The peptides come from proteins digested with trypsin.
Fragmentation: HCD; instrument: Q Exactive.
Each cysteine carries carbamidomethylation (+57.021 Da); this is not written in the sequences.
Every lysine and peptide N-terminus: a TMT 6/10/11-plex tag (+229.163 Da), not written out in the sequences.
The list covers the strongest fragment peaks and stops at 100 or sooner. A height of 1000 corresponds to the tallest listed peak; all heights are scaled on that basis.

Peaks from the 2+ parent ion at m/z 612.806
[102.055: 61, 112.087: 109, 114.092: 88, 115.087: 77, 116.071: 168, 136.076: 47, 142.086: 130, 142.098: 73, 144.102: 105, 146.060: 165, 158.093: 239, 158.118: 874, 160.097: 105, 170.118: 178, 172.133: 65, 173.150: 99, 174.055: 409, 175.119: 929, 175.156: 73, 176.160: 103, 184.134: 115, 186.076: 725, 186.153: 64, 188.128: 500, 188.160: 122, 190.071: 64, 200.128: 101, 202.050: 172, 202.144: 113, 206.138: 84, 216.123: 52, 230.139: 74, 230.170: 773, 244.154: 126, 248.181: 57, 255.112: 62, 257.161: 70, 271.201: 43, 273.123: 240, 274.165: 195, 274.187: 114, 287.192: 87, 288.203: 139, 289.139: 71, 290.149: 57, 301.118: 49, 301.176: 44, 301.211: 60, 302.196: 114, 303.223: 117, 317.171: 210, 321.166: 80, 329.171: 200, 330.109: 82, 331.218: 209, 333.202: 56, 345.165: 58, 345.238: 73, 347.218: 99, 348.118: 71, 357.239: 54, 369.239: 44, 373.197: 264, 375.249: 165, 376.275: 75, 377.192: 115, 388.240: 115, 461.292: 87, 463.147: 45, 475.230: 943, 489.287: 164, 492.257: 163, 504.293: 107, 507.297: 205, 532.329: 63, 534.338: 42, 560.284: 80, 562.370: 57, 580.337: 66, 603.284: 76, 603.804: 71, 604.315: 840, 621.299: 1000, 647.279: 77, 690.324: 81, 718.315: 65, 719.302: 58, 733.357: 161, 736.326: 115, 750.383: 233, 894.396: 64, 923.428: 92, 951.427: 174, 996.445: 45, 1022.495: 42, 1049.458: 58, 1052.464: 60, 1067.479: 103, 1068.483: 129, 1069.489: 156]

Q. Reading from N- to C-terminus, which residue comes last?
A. R = arginine.

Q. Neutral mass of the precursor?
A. Mass (neutral) 1223.597 Da, computed as (m/z − 1.00728) × 2.

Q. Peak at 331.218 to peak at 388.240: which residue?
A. Gap of 57.022 observed, consistent with residue mass 57.021 for glycine (G).

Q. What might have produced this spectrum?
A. TGTDEW[+31.9898]VR (prob. 90%)

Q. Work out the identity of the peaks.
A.
| m/z | ion |
|---|---|
| 102.055 | immonium E |
| 112.087 | immonium R-17 |
| 158.093 | y(1)-17 |
| 175.119 | y(1) |
| 230.170 | whole tag |
| 257.161 | y(2)-17 |
| 274.187 | y(2) |
| 303.223 | a(1) |
| 331.218 | b(1) |
| 388.240 | b(2) |
| 461.292 | a(3) |
| 463.147 | int DEW[+31.9898] |
| 475.230 | y(3)-17 |
| 489.287 | b(3) |
| 492.257 | y(3) |
| 603.284 | y(4)-18 |
| 603.804 | prec-18^2 |
| 604.315 | b(4) |
| 621.299 | y(4) |
| 718.315 | y(5)-18 |
| 719.302 | y(5)-17 |
| 733.357 | b(5) |
| 736.326 | y(5) |
| 894.396 | y(7) |
| 923.428 | a(6) |
| 951.427 | b(6) |

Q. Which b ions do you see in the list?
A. b1, b2, b3, b4, b5 and b6.

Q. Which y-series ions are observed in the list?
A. y1, y2, y3, y4, y5 and y7.

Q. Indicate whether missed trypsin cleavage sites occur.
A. Zero.